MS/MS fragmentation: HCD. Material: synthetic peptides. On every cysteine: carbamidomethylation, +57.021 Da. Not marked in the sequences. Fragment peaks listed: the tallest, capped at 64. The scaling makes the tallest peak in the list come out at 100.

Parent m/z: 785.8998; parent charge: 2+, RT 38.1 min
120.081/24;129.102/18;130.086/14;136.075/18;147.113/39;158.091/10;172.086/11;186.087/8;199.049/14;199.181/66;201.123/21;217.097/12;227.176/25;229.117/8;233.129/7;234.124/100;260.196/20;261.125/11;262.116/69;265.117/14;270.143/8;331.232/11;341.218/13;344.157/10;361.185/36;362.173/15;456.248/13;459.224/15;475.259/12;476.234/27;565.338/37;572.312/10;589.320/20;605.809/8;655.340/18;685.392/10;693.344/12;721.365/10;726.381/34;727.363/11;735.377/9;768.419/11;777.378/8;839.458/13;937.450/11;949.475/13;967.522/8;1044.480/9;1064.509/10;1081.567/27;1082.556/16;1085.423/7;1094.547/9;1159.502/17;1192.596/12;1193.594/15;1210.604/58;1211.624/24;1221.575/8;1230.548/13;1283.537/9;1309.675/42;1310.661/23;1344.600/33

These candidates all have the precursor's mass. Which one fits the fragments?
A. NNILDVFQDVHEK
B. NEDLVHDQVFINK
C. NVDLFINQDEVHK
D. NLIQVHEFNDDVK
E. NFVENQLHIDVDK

E, which is NFVENQLHIDVDK. Matched ions (b and y): 1 for A, 2 for B, 1 for C, 4 for D and 13 for E.

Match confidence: 99%
Annotation:
m/z 120.081: F immonium
m/z 129.102: y1-H2O
m/z 130.086: y1-NH3
m/z 147.113: y1
m/z 201.123: internal VE-CO
m/z 229.117: internal VE
m/z 234.124: a2
m/z 262.116: b2
m/z 344.157: b3-NH3
m/z 361.185: b3
m/z 475.259: y8-H2O++
m/z 476.234: y4
m/z 589.320: y5
m/z 605.809: y10++
m/z 655.340: b11++
m/z 726.381: y6
m/z 777.378: precursor-NH3++
m/z 839.458: y7
m/z 967.522: y8
m/z 1081.567: y9
m/z 1192.596: b10-H2O
m/z 1193.594: y10-NH3
m/z 1210.604: b10
m/z 1309.675: b11